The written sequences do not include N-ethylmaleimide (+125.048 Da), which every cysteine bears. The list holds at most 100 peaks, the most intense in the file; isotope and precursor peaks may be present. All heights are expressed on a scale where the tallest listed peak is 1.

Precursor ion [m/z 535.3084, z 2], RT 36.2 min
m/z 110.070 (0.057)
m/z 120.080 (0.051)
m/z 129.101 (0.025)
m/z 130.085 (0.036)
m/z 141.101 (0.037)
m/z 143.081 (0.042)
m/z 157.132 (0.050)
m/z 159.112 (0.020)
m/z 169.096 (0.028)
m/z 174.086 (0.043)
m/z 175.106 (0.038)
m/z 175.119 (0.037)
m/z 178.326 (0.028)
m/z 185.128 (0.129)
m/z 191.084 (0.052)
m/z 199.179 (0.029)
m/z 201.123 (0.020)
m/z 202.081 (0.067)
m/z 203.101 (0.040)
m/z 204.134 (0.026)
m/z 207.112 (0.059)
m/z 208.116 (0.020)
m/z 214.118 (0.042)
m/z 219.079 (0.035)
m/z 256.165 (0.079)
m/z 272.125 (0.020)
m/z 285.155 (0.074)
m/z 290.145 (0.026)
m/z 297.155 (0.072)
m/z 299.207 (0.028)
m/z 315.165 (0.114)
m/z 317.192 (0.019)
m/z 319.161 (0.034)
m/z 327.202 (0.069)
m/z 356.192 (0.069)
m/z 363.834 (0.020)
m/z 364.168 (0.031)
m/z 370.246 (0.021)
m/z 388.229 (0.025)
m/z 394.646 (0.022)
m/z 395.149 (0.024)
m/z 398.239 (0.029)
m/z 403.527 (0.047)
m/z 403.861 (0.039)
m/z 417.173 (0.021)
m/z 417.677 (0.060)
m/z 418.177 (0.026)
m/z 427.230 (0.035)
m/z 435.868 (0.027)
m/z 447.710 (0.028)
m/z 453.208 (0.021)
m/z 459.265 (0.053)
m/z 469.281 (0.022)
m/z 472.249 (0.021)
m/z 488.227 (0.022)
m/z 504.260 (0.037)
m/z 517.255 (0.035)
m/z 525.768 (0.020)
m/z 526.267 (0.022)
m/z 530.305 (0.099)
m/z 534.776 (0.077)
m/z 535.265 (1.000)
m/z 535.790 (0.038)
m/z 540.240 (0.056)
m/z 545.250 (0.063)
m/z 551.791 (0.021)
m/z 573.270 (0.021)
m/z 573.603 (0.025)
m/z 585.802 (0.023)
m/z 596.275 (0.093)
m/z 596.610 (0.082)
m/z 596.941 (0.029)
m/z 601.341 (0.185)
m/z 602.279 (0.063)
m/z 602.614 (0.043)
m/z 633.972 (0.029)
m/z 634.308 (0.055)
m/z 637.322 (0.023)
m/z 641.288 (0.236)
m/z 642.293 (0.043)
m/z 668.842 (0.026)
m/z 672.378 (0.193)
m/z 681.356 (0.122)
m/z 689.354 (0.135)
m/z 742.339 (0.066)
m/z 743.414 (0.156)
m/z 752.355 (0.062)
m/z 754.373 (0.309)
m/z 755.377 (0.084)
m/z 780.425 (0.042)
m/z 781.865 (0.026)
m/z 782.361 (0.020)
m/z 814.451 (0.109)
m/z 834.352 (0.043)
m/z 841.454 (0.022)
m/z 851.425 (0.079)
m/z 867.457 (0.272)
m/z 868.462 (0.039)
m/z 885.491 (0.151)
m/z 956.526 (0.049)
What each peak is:
ion	m/z
y1	175.119
y3	317.192
y4	388.229
y5	459.265
y6	530.305
y7	601.341
y8	672.378
y9	743.414
y10	814.451
y11	885.491
y12	956.526
b2	185.128
b3	256.165
b4	327.202
b5	398.239
b6	469.281
a2	157.132
a4	299.207
a5	370.246
int. AAA	214.118
int. AAAA	285.155
Likeliest peptide: IAAAAAAAAAAAR
Confidence: 99%
Elemental formula: C45H80N16O14; Calculated monoisotopic mass: 1068.6040 Da; Cleavages seen: 11 of 12; Protein match: [histone H3]-trimethyl-L-lysine(9) demethylase (FGENESH: predicted gene_4.59, A0A0K3CCW9)

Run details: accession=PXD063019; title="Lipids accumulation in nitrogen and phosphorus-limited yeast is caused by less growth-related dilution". The study's record names Yarrowia lipolytica and Rhodotorula toruloides. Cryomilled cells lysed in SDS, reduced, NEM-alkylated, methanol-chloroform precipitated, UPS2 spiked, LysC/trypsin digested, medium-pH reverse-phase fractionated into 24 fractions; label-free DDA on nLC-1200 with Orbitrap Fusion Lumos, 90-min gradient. Sample details: strain: IFO0880; material: cells; method: label-free data-dependent acquisition, Orbitrap Fusion Lumos. Protein digestion was performed with trypsin. For these spectra the fragmentation method was HCD.